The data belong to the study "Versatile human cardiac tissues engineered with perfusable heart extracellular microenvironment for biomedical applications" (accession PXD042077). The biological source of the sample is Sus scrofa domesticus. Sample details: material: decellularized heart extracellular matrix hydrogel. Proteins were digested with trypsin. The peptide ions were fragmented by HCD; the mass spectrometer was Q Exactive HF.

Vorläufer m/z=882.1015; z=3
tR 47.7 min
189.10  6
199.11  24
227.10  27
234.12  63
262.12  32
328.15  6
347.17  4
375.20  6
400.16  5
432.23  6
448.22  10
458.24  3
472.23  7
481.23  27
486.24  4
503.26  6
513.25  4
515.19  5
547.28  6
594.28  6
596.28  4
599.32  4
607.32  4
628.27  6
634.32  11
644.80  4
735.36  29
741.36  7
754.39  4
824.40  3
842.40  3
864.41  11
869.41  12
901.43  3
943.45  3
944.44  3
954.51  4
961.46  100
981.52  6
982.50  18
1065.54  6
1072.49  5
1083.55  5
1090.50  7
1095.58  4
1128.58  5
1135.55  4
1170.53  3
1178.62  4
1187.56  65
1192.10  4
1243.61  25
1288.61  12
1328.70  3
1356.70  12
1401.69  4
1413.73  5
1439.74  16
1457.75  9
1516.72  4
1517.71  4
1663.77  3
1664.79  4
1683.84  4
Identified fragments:
y9	961.46
y11	1187.56
a2	234.12
b2	262.12
y7	735.36
y9²⁺	481.23
int(PE)	227.10
b11	1243.61
int(TP)	199.11
b13-H2O	1439.74
y12	1288.61
b12	1356.70
y6	634.32
y8	864.41
y4	448.22
b13	1457.75
y10	1090.50
y9-H2O²⁺	472.23
int(TPE)	328.15
b3	375.20
b5	503.26
y11²⁺	594.28
b9	981.52
y5	547.28
b4	432.23
b10	1128.58
int(DHF)	400.16
y10-H2O	1072.49
int(DHFD)	515.19
y13	1401.69
y22²⁺	1192.10
b15	1683.84
y12²⁺	644.80
y3	347.17
y14 13C	1517.71
y15 13C	1664.79
y14	1516.72
y21²⁺	1135.55
int(LDHF)	513.25
y15	1663.77
a12	1328.70
y9-H2O	943.45
y9-NH3	944.44
y11-NH3	1170.53
Plausible peptides:
  (+57.02)-GFLGALLDHFDITPEPETSVTGDR	60%
Measured neutral mass: 2643.283 Da